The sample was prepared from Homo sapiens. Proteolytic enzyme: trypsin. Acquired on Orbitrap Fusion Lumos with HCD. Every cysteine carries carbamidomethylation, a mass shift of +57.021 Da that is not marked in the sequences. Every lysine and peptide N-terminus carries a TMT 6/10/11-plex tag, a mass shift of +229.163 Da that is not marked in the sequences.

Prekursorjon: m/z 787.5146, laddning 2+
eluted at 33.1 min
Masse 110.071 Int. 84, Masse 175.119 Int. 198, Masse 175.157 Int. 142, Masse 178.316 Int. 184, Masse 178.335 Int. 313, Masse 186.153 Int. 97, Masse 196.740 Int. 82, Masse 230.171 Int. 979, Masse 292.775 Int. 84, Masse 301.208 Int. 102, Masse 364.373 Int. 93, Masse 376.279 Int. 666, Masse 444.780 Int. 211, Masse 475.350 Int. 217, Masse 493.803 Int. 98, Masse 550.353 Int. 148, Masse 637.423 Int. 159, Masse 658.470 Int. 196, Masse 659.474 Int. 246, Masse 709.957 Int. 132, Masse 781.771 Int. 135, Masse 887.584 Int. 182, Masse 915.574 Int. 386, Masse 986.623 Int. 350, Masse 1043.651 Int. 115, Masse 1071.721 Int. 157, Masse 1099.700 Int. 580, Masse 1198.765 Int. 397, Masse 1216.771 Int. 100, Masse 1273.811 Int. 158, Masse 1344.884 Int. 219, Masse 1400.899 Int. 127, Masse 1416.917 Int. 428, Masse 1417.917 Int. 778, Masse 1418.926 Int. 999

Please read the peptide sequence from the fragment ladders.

The neutral mass calculated from the precursor m/z 787.5146 and charge 2+ is 1573.015 Da.

Beginning at water plus a proton (19.018), read the y ions from the C-terminus:
y1 376.279: +357.261 = K(+229.16)
y2 475.350: +99.071 = V
y4 659.474: +184.124 = a gap, perhaps A + L/I
From the last y ion to the whole peptide (MH+): 914.55 = residues left unassigned

The b ladder begins at 1.007 (a proton) and is read from the N-terminus:
b1 301.208: +300.201 = A with the terminal +229.16
b2 658.470: +357.262 = K(+229.16)
b4 915.574: +257.104 = a gap, perhaps A + W, or E + Q
b5 986.623: +71.049 = A
b6 1099.700: +113.077 = L/I
b7 1198.765: +99.065 = V
Between the last b ion and the whole peptide (MH+ - H2O): 357.25 = K(+229.16)

Putting the steps together: AK[257.104]ALVK. This is not a full sequence. Any L could be I.

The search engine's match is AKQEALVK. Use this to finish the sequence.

257.104: QE, 257.101 by calculation
Calculated mass 1573.017 Da; observed 1573.015 Da.

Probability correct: 98%
Fragment ions:
mz,ion
230.171,tag ion
301.208,b1
376.279,y1
475.350,y2
493.803,b5^2+
550.353,b6^2+
637.423,y7^2+
658.470,b2
659.474,y4
887.584,a4
915.574,b4
986.623,b5
1099.700,b6
1198.765,b7
1273.811,y7